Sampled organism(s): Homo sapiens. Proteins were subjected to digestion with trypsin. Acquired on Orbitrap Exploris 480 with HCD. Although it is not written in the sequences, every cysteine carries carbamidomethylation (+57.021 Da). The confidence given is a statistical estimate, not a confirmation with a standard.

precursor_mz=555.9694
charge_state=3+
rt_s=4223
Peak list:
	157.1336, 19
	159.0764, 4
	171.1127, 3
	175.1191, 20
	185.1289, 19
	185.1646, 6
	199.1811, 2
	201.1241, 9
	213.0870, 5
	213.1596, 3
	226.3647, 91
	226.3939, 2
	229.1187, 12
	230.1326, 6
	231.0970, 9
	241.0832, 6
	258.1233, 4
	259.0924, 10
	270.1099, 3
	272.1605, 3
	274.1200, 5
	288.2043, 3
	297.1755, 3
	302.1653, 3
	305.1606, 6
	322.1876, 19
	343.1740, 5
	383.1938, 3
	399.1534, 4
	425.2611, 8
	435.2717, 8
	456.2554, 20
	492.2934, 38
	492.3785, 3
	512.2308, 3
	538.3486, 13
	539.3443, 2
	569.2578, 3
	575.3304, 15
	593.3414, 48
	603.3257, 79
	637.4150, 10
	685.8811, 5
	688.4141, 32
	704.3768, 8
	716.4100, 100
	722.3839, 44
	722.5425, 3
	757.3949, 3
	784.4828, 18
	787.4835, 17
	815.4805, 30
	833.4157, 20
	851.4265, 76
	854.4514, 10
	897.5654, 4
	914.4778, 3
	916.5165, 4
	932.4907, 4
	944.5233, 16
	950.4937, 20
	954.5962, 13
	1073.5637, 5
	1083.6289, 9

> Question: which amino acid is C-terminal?
R (arginine).

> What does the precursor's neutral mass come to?
1664.886 Da. Working: subtract the proton mass 1.00728 from the m/z, then multiply by 3.

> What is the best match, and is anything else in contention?
- RGELFLVEETGLFR (prob. 0.99)

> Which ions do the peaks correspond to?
{"TG internal": 159.0764, "GL internal": 171.1127, "y1": 175.1191, "LV-CO internal": 185.1646, "VE-CO internal": 201.1241, "ET-H2O internal": 213.0870, "LV internal": 213.1596, "VE internal": 229.1187, "ET internal": 231.0970, "EE-H2O internal": 241.0832, "EE internal": 259.0924, "TGL internal": 272.1605, "y5^2": 297.1755, "b5^2": 302.1653, "y2-NH3": 305.1606, "y2": 322.1876, "b3": 343.1740, "y3": 435.2717, "b4": 456.2554, "y4": 492.2934, "y5-H2O": 575.3304, "y5": 593.3414, "b5": 603.3257, "a6": 688.4141, "y6-H2O": 704.3768, "b6": 716.4100, "y6": 722.3839, "a7": 787.4835, "b7": 815.4805, "y7-H2O": 833.4157, "y7": 851.4265, "y8-H2O": 932.4907, "b8": 944.5233, "y8": 950.4937, "b9": 1073.5637}
Likely co-fragmented peptide: LALGTEEGLFVIHLR (3+), giving b2 185.1289, y2 288.2043, y3 425.2611, y4 538.3486, y5 637.4150, y6 784.4828, y7 897.5654, y9 1083.6289